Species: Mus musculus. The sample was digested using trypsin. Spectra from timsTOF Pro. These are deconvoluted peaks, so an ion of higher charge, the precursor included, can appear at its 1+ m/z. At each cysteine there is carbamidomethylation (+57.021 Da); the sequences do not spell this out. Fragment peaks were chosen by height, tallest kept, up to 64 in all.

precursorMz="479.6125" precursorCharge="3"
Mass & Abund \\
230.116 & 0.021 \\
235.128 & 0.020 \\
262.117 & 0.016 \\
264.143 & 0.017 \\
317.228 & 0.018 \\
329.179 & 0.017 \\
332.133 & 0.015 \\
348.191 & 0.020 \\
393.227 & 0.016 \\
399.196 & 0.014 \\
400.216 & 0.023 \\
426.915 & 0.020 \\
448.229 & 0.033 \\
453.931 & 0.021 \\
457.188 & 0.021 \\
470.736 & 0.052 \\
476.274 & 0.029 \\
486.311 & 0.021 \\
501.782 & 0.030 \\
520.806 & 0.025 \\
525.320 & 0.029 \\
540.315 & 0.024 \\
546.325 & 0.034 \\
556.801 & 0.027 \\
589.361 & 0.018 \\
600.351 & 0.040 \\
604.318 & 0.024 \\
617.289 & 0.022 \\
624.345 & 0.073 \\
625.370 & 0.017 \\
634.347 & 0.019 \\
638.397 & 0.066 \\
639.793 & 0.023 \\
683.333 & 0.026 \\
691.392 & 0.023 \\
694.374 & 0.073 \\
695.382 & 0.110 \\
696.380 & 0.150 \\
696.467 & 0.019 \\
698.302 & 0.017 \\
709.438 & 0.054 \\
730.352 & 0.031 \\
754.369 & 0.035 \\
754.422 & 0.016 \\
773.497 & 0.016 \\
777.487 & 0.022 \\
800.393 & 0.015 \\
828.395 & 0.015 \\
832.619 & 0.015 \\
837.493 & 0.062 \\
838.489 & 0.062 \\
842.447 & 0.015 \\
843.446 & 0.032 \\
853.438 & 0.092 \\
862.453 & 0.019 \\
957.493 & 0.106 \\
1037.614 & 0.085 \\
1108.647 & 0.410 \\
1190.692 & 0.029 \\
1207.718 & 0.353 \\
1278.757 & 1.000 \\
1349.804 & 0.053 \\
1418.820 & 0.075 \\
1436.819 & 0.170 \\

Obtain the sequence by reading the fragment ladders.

For the precursor at m/z 479.6125 in charge state 3+, the neutral mass is 1435.816 Da.

y ladder from the C-terminus, baseline water + proton = 19.018:
y(n) 525.320: +506.302 = a gap of unknown composition
y(n) 638.397: +113.077 = L/I
y(n) 709.438: +71.041 = A
y(n) 837.493: +128.055 = Q
y(n) 1037.614: +200.121 = tentatively L/I + S, or T + V, order unknown
y(n) 1108.647: +71.033 = A
y(n) 1207.718: +99.071 = V
y(n) 1278.757: +71.039 = A
y(n) 1349.804: +71.047 = A
The last y ion falls 87.02 short of MH+, which corresponds to S

b ladder, starting at 1.007 for a proton, read from the N-terminus:
b(n) 230.116: +229.109 = tentatively Q + T, order unknown
b(n) 329.179: +99.063 = V
b(n) 400.216: +71.037 = A

Sequence with mass gaps: SAAVA[200.121]QAL[506.302]. Leu and Ile weigh the same, so both are written L.

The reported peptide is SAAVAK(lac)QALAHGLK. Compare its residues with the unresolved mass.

The gap of 200.121 is K(lac), calculated 200.116.
The gap of 506.302 is AHGLK, calculated 506.297.
Total: 1435.815 Da calculated, 1435.816 Da from the precursor.

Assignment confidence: highly likely
Interpreted peaks:
230.116	b3
329.179	b4
393.227	int ALAH
400.216	b5
525.320	y5
546.325	y10-17^2+
638.397	y6
709.438	y7
837.493	y8
838.489	y8 isotope
1037.614	y9
1108.647	y10
1190.692	y11-17
1207.718	y11
1278.757	y12
1349.804	y13
1436.819	parent